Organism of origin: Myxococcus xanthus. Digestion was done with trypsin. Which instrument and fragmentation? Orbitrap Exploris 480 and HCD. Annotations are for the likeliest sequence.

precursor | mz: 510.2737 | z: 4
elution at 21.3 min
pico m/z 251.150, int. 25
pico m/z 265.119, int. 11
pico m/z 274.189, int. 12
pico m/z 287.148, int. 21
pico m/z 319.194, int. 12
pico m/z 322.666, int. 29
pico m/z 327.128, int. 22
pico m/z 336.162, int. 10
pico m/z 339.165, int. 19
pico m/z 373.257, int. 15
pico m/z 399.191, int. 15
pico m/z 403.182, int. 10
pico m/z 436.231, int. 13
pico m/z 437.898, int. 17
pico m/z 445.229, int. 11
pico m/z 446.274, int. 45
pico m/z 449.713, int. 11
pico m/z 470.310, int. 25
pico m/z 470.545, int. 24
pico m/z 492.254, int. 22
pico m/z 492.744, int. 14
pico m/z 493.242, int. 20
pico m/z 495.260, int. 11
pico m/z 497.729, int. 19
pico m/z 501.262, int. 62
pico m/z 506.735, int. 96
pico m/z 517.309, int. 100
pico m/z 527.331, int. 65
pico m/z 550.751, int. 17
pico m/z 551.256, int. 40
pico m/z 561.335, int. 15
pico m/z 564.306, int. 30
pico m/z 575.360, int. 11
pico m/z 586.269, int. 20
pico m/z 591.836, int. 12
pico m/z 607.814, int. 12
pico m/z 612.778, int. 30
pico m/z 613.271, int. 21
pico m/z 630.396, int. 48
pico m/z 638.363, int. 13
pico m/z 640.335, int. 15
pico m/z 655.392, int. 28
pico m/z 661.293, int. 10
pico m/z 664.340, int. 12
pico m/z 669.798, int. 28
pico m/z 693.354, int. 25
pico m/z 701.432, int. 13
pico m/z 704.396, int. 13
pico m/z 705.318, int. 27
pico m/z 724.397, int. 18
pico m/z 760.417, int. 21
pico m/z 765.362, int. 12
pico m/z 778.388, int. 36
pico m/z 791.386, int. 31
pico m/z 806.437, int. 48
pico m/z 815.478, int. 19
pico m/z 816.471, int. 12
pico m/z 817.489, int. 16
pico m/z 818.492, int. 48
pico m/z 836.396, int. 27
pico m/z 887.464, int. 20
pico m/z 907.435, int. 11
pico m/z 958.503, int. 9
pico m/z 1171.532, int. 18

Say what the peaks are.
- 274.189: y2
- 373.257: y3
- 470.310: y4
- 527.331: y5
- 655.392: y6
- 265.119: b2
- 336.162: b3
- 550.751: b10 2+
- 1171.532: b11
- 586.269: b11 2+
- 638.363: y6-NH3

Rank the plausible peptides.
YTAAQLEGHEAIVQGPVVR
Assignment confidence: 99%
Probably co-isolated: HVAHQAYYSLVSR [z=3] - b4 445.229, y5 561.335, y6 724.397, y7 887.464, y8 958.503